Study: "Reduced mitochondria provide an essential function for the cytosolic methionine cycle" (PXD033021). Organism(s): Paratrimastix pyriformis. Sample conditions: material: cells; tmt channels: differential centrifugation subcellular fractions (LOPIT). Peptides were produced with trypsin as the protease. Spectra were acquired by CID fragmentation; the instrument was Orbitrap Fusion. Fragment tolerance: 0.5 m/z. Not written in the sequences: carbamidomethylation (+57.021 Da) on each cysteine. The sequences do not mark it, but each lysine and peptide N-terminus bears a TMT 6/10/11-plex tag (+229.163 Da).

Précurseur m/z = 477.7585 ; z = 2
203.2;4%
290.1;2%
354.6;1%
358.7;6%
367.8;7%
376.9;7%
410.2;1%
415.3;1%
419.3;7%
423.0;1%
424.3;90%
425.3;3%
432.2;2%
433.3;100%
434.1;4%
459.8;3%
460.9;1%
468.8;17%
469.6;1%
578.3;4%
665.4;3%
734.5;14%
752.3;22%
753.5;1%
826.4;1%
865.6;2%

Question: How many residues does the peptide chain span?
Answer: 7 amino acid residues.

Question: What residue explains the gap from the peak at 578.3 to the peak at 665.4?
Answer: The peaks are 87.1 apart, matching serine (S) with residue mass 87.0.

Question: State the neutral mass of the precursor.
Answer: The neutral mass is 953.502 Da, from (m/z − 1.00728) × 2.

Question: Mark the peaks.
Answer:
- 203.2: y2
- 578.3: b3
- 665.4: b4
- 752.3: b5
- 865.6: b6
- 734.5: b5-H2O
- 468.8: p-H2O++
- 753.5: b5 isotope

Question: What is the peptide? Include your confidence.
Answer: QGYSSLA
Estimated confidence: 99%
Other candidates: none found

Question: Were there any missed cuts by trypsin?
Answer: Zero missed sites.

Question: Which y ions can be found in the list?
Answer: y2.

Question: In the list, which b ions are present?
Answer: b3, b4, b5 and b6.

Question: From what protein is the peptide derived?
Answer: Autophagy-related protein 27 (PAPYR_4120, A0ABQ8UKJ7), residues 244 to 250.